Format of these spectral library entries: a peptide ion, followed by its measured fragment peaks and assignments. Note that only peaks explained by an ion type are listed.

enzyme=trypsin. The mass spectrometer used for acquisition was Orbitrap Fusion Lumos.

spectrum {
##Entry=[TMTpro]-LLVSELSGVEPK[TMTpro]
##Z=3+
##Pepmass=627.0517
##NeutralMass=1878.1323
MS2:
274.690 [30%] "y2++"
305.215 [16%] "cleaved tag"
418.297 [21%] "b1"
451.320 [52%] "y1"
531.383 [32%] "b2"
548.373 [100%] "y2"
630.451 [68%] "b3"
659.403 [24%] "y3-H2O"
677.416 [13%] "y3"
717.482 [13%] "b4"
833.506 [11%] "y5"
846.521 [70%] "b5"
959.614 [15%] "b6"
1085.658 [10%] "b8-H2O"
}
Probability correct: 0.99

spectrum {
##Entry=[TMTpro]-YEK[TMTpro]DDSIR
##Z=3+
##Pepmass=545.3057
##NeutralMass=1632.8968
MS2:
175.119 [35%] "y1"
288.202 [5%] "y2"
305.214 [7%] "cleaved tag"
375.234 [100%] "y3"
468.276 [9%] "b1"
473.233 [6%] "y4-NH3"
490.261 [65%] "y4"
515.313 [6%] "b3++"
519.299 [7%] "y6++"
572.828 [21%] "b4++"
583.820 [6%] "y7++"
597.320 [8%] "b2"
630.342 [49%] "b5++"
664.852 [8%] "b6-H2O++"
665.351 [9%] "b6-H2O++ iso1"
673.858 [36%] "b6++"
}
Probability correct: 0.99

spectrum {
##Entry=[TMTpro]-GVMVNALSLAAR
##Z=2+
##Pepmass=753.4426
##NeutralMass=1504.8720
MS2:
175.119 [70%] "y1"
300.166 [22%] "y3-NH3"
362.236 [63%] "b1"
433.310 [34%] "a2"
461.304 [68%] "b2"
517.308 [30%] "y5"
592.345 [100%] "b3"
630.393 [21%] "y6"
691.413 [71%] "b4"
701.426 [21%] "y7"
744.438 [35%] "prec-H2O++"
744.930 [29%] "prec-NH3++"
798.445 [19%] "y8-NH3"
805.458 [56%] "b5"
815.474 [60%] "y8"
876.493 [76%] "b6"
914.539 [50%] "y9"
989.577 [50%] "b7"
1045.581 [97%] "y10"
1058.595 [39%] "b8-H2O"
1076.610 [33%] "b8"
1144.651 [38%] "y11"
}
Probability correct: 0.99

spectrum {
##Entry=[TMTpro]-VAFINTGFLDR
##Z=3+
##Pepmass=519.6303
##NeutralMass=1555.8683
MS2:
120.080 [27%] "immonium F"
175.119 [17%] "y1"
216.097 [5%] "int(NT)"
273.119 [7%] "y2-NH3"
290.146 [6%] "y2"
305.214 [4%] "cleaved tag"
376.287 [8%] "a1"
386.202 [4%] "y3-NH3"
403.229 [17%] "y3"
404.282 [31%] "b1"
475.319 [91%] "b2"
550.297 [13%] "y4"
594.393 [19%] "a3"
607.318 [35%] "y5"
622.387 [100%] "b3"
708.367 [20%] "y6"
735.470 [14%] "b4"
804.398 [16%] "y7-H2O"
805.382 [17%] "y7-NH3"
822.408 [30%] "y7"
849.513 [4%] "b5"
918.466 [3%] "y8-NH3"
}
Probability correct: 0.99

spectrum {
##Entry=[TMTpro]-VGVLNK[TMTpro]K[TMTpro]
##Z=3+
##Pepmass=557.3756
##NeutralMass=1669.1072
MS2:
305.213 [73%] "cleaved tag"
376.288 [39%] "a1"
404.282 [100%] "b1"
451.319 [78%] "y1"
461.303 [39%] "b2"
499.336 [17%] "y3++"
532.377 [19%] "a3"
560.372 [61%] "b3"
610.402 [28%] "b6++"
633.922 [70%] "y6++"
673.455 [36%] "b4"
997.659 [21%] "y3"
1110.739 [24%] "y4"
1266.828 [21%] "y6"
}
Probability correct: 0.99